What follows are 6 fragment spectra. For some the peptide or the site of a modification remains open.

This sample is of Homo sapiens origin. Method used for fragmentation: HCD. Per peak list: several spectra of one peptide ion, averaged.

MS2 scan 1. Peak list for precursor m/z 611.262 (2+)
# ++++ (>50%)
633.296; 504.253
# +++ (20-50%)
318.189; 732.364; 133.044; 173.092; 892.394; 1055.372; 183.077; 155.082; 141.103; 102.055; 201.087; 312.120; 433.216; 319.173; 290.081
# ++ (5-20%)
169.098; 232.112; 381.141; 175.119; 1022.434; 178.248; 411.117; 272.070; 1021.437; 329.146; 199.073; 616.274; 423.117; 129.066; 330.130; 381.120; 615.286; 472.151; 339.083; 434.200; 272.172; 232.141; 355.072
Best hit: EAEC(cam)VEANSGR [99%]
Mods: carbamidomethylation on C4; Calculated mass: 1220.5092 Da; Order not fixed by the main ion series: E1-A2
Fragment annotation: [(175.119, "y1"), (232.141, "y2"), (319.173, "y3"), (433.216, "y4"), (504.253, "y5"), (633.296, "y6"), (732.364, "y7"), (892.394, "y8"), (1021.437, "y9"), (201.087, "b2"), (330.130, "b3"), (615.286, "y6-H2O"), (616.274, "y6-NH3"), (183.077, "b2-H2O"), (312.120, "b3-H2O"), (472.151, "b4-H2O"), (102.055, "a1"), (173.092, "a2"), (272.070, "internal EC(cam)-H2O"), (290.081, "internal EC(cam)"), (133.044, "immonium C(cam)")]

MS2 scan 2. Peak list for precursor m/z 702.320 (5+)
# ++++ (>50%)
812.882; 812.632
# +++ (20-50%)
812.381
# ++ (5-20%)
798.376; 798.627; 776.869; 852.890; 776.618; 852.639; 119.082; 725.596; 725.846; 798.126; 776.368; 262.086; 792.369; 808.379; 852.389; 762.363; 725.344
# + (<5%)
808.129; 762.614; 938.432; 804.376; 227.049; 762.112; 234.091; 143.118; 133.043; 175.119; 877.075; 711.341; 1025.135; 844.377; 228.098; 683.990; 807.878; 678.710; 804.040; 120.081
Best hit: TC(cam)GSGFGGRAFSC(cam)ISAC(cam)GPRPGRC(cam)C(cam)ITAAPYR [60%]
Fragment annotation: [(175.119, "y1"), (711.341, "y12^2"), (683.990, "y18^3"), (804.040, "y21^3"), (262.086, "b2"), (234.091, "a2"), (120.081, "immonium F"), (133.043, "immonium C(cam)"), (804.376, "y21^3+i")]

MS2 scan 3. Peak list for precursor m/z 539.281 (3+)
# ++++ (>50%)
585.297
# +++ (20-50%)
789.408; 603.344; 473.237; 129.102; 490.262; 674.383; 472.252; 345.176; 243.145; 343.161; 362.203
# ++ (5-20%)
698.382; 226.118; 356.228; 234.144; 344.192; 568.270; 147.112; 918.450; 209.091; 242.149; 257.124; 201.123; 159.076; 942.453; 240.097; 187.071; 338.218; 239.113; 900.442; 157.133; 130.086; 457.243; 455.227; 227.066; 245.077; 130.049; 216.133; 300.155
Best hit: NKLNDLEDALQQSK [99%]
Mods: none; Calculated mass: 1614.8213 Da; Order not fixed by the main ion series: N1-K2, N4-D5
Fragment annotation: [(147.112, "y1"), (234.144, "y2"), (362.203, "y3"), (490.262, "y4"), (603.344, "y5"), (674.383, "y6"), (789.408, "y7"), (918.450, "y8"), (243.145, "b2"), (356.228, "b3"), (585.297, "b5"), (698.382, "b6"), (942.453, "b8"), (129.102, "y1-H2O"), (130.086, "y1-NH3"), (216.133, "y2-H2O"), (344.192, "y3-H2O"), (345.176, "y3-NH3"), (472.252, "y4-H2O"), (473.237, "y4-NH3"), (900.442, "y8-H2O"), (226.118, "b2-NH3"), (338.218, "b3-H2O"), (568.270, "b5-NH3"), (159.076, "internal DA-CO"), (187.071, "internal DA"), (227.066, "internal ED-H2O"), (242.149, "internal LQ"), (245.077, "internal ED"), (257.124, "internal QQ"), (300.155, "internal DAL"), (343.161, "internal LND"), (457.243, "internal LQQS")]

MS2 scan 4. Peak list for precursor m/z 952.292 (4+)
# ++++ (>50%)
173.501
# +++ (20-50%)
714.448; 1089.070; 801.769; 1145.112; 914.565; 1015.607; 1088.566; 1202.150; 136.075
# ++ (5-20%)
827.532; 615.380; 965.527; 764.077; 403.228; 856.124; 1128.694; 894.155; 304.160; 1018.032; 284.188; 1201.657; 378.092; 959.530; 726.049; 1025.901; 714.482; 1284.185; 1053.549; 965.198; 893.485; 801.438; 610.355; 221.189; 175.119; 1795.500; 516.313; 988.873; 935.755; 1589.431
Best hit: IPFINWPWSDFFRTLIAAILYLITSIVVLVER [90%]
Mods: none; Calculated mass: 3805.1375 Da; Order not fixed by the main ion series: I1-A18, Y21-L22
Fragment annotation: [(175.119, "y1"), (304.160, "y2"), (403.228, "y3"), (516.313, "y4"), (615.380, "y5"), (714.448, "y6"), (827.532, "y7"), (914.565, "y8"), (1015.607, "y9"), (1128.694, "y10"), (1088.566, "b18^2"), (1145.112, "b19^2"), (1201.657, "b20^2"), (136.075, "immonium Y"), (1089.070, "b18^2+i"), (1202.150, "b20^2+i")]

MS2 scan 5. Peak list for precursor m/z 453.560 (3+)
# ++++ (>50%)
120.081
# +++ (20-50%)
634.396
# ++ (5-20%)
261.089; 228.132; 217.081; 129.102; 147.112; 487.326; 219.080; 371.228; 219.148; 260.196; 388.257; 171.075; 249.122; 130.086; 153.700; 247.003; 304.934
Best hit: TDMEFTFVQLK [99%]
Mods: none; Calculated mass: 1357.6588 Da; Order not fixed by the main ion series: T1-D2, M3-T6
Fragment annotation: [(147.112, "y1"), (260.196, "y2"), (388.257, "y3"), (487.326, "y4"), (634.396, "y5"), (217.081, "b2"), (129.102, "y1-H2O"), (130.086, "y1-NH3"), (371.228, "y3-NH3"), (228.132, "internal VQ"), (249.122, "internal FT"), (261.089, "internal ME"), (120.081, "immonium F")]

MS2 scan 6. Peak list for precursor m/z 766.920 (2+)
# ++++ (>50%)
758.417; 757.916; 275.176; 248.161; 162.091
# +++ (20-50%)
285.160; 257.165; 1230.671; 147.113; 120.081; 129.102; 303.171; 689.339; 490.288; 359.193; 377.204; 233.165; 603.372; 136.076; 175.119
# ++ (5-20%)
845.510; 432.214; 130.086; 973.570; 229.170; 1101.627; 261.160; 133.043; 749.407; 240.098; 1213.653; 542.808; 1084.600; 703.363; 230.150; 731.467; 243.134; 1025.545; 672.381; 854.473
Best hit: (ac)-FLEQQKQVLETK [99%]
Mods: acetylation on the N-terminus; Calculated mass: 1531.8246 Da; Order not fixed by the main ion series: K6-V8
Fragment annotation: [(147.113, "y1"), (248.161, "y2"), (377.204, "y3"), (490.288, "y4"), (845.510, "y7"), (973.570, "y8"), (1101.627, "y9"), (1230.671, "y10"), (672.381, "y11^2"), (303.171, "b2"), (432.214, "b3"), (129.102, "y1-H2O"), (130.086, "y1-NH3"), (230.150, "y2-H2O"), (359.193, "y3-H2O"), (1084.600, "y9-NH3"), (542.808, "y9-NH3^2"), (1213.653, "y10-NH3"), (285.160, "b2-H2O"), (1025.545, "b8-H2O"), (162.091, "a1"), (275.176, "a2"), (757.916, "parent-H2O^2"), (229.170, "internal QK-CO"), (243.134, "internal LE"), (257.165, "internal QK"), (120.081, "immonium F"), (758.417, "parent-H2O^2+i")]